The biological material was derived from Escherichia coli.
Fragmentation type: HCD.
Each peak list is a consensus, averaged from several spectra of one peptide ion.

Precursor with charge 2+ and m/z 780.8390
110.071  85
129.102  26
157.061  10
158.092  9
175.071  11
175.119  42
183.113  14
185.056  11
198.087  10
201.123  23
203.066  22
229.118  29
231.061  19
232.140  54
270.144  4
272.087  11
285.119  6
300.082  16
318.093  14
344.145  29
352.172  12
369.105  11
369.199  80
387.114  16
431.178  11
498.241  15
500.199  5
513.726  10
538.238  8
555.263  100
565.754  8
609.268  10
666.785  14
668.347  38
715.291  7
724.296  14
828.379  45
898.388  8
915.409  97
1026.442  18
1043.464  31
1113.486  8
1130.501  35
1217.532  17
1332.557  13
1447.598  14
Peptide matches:
1. IDDSSQSC(+57.02)IGEHGR | 99%
Elemental formula: C60H97N21O26S | Calculated monoisotopic mass: 1559.6634 Da | Bonds covered: 13 of 13 | Residues whose order the peaks leave open: none
Identified fragments:
110.071  85 (imm. H)
129.102  26 (?)
157.061  10 (int. SS-H2O)
158.092  9 (y1-NH3)
175.071  11 (int. SS)
175.119  42 (y1)
183.113  14 (?)
185.056  11 (int. DS-H2O)
198.087  10 (?)
201.123  23 (a2)
203.066  22 (int. DS)
229.118  29 (b2)
231.061  19 (int. DD)
232.140  54 (y2)
270.144  4 (?)
272.087  11 (?)
285.119  6 (?)
300.082  16 (int. DDS-H2O)
318.093  14 (int. DDS)
344.145  29 (b3)
352.172  12 (y3-NH3)
369.105  11 (?)
369.199  80 (y3)
387.114  16 (?)
431.178  11 (b4)
498.241  15 (y4)
500.199  5 (b5-H2O)
513.726  10 (y9-NH3++)
538.238  8 (y5-NH3)
555.263  100 (y5)
565.754  8 (y10++)
609.268  10 (y11++)
666.785  14 (y12++)
668.347  38 (y6)
715.291  7 (b7-H2O)
724.296  14 (y13++)
828.379  45 (y7)
898.388  8 (y8-NH3)
915.409  97 (y8)
1026.442  18 (y9-NH3)
1043.464  31 (y9)
1113.486  8 (?)
1130.501  35 (y10)
1217.532  17 (y11)
1332.557  13 (y12)
1447.598  14 (y13)